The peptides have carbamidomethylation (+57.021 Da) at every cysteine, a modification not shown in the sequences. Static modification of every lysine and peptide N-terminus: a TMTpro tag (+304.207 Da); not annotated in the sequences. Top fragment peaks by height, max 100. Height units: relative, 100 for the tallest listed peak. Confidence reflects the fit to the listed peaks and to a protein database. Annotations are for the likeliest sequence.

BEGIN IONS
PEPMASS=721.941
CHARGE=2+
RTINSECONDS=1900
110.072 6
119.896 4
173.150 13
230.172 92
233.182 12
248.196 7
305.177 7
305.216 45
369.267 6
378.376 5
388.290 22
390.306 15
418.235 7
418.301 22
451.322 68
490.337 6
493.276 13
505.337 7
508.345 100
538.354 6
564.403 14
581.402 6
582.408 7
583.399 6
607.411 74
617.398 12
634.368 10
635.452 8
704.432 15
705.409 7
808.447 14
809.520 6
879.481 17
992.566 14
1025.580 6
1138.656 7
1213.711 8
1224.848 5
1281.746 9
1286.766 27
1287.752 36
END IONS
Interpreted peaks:
451.322: y1
564.403: y2
635.452: y3
809.520: y5
1025.580: y7
418.301: b1
505.337: b2
634.368: b3
808.447: b5
879.481: b6
992.566: b7
390.306: a1
305.216: tag ion
Assignment: LSESSALK, confident, 99%
Elemental formula: C51[13C]14H113N11[15N]4O20
Calculated mass: 1441.8637 Da
Bonds covered: 6 of 7
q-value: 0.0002
Protein match: ATPase WRNIP1 (Wrnip1, Q91XU0)
Residues: 74-81
Taxon: Mus musculus
Measured neutral mass: 1441.867 Da
Order taken from the database: none

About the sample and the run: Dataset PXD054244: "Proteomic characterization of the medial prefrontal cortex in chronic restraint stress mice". The biological material was derived from Mus musculus. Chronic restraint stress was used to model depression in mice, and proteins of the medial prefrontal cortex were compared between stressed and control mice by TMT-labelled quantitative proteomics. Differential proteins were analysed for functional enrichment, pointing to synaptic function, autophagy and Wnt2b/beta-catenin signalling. The sample: material: medial prefrontal cortex. Peptides were generated by digestion with trypsin. Acquired on Orbitrap Fusion Lumos.